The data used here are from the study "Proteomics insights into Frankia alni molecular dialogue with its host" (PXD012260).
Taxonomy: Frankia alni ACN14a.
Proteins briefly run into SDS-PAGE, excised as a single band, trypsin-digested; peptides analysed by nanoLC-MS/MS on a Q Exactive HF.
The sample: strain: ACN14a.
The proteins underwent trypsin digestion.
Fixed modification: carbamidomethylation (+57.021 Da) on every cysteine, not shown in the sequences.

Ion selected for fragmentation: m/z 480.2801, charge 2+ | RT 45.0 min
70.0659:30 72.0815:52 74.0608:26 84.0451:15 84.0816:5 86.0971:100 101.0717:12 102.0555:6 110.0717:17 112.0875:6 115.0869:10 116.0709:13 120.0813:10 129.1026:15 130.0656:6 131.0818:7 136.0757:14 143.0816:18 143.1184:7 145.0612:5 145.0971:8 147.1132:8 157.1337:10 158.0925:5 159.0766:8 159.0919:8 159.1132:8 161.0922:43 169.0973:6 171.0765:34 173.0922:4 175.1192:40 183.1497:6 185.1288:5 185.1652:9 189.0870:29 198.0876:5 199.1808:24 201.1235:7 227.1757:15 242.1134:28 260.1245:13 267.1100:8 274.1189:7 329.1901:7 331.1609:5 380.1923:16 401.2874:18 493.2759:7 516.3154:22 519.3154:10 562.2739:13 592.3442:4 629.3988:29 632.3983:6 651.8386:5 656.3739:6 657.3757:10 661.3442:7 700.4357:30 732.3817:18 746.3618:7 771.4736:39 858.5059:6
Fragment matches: 175.1192 -> y1 | 401.2874 -> y3 | 516.3154 -> y4 | 629.3988 -> y5 | 700.4357 -> y6 | 771.4736 -> y7 | 858.5059 -> y8 | 189.0870 -> b2 | 260.1245 -> b3 | 331.1609 -> b4 | 158.0925 -> y1-NH3 | 171.0765 -> b2-H2O | 242.1134 -> b3-H2O | 74.0608 -> a1 | 161.0922 -> a2 | 115.0869 -> internal AA-CO | 131.0818 -> internal SA-CO | 143.0816 -> internal AA | 157.1337 -> internal AL-CO | 159.0766 -> internal SA | 185.1288 -> internal AL | 199.1808 -> internal LL-CO | 227.1757 -> internal LL | 86.0971 -> imm. L/I | 112.0875 -> imm. R-NH3
Candidate: TSAALDLLR (confidence 99%)
Mods: none
Precursor error: +0.9 ppm
Matched intensity: 58%
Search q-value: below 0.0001
Taxon: Frankia alni
Stretches of unproven order: none
Probably co-isolated: EHLLVSQLSTALK, charge 3, m/z 480.28; its peaks: 147.1132 -> y1 | 267.1100 -> b2 | 380.1923 -> b3 | 493.2759 -> b4 | 519.3154 -> y5 | 592.3442 -> b5 | 632.3983 -> y6